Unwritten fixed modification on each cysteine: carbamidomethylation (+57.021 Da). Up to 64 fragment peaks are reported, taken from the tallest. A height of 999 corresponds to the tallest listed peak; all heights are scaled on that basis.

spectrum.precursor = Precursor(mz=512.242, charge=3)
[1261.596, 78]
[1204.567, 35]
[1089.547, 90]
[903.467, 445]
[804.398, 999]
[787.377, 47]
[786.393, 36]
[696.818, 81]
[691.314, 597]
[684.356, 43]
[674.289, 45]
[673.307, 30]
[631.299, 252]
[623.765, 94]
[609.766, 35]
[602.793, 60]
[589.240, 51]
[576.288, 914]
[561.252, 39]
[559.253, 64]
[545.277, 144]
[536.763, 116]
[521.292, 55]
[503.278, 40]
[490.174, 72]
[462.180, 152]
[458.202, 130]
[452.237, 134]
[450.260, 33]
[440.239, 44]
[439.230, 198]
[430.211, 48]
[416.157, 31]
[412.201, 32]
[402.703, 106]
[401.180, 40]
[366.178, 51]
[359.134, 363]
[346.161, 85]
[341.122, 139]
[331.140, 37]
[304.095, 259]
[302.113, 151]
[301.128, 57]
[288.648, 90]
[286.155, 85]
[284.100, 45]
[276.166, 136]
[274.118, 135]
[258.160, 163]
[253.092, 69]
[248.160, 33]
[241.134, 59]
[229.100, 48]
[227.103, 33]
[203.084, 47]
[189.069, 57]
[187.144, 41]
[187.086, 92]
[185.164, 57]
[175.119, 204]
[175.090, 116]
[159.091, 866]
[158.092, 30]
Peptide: AAMGDWVIDHYTR - high
PTMs: none
Monoisotopic mass: 1533.7034 Da
Intensity explained: 86%
Backbone bonds with an ion: 11 of 12
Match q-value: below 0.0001
From protein: Gamma-glutamylisopropylamide synthetase, putative (SPO2607, Q5LQ88)
Species: Ruegeria pomeroyi
Order taken from the database: none
Peak labels:
* 175.12 = y1+
* 276.17 = y2+
* 439.23 = y3+
* 576.29 = y4+
* 288.65 = y4++
* 691.31 = y5+
* 346.16 = y5++
* 804.40 = y6+
* 402.70 = y6++
* 903.47 = y7+
* 452.24 = y7++
* 1089.55 = y8+
* 545.28 = y8++
* 1204.57 = y9+
* 602.79 = y9++
* 1261.60 = y10+
* 631.30 = y10++
* 696.82 = y11++
* 274.12 = b3+
* 331.14 = b4+
* 158.09 = y1-NH3+
* 673.31 = y5-H2O+
* 674.29 = y5-NH3+
* 786.39 = y6-H2O+
* 787.38 = y6-NH3+
* 536.76 = y8-NH3++
* 175.09 = internal AM-CO
* 189.07 = internal MG
* 203.08 = internal AM
* 253.09 = internal DH
* 258.16 = internal WV-CO
* 286.16 = internal WV
* 301.13 = internal HY
* 302.11 = internal DW
* 304.10 = internal MGD
* 359.13 = internal GDW
* 366.18 = internal IDH
* 401.18 = internal DWV
* 416.16 = internal DHY
* 458.20 = internal GDWV
* 490.17 = internal MGDW
* 159.09 = Imm-W

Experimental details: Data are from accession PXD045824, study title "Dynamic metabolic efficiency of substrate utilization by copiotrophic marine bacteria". Species listed for the study: Alteromonas macleodii and Ruegeria pomeroyi DSS-3. Experimental condition: strain: DSS-3; material: cells; medium: acetate. Enzyme: trypsin. Measurements were performed with Orbitrap Fusion as the instrument.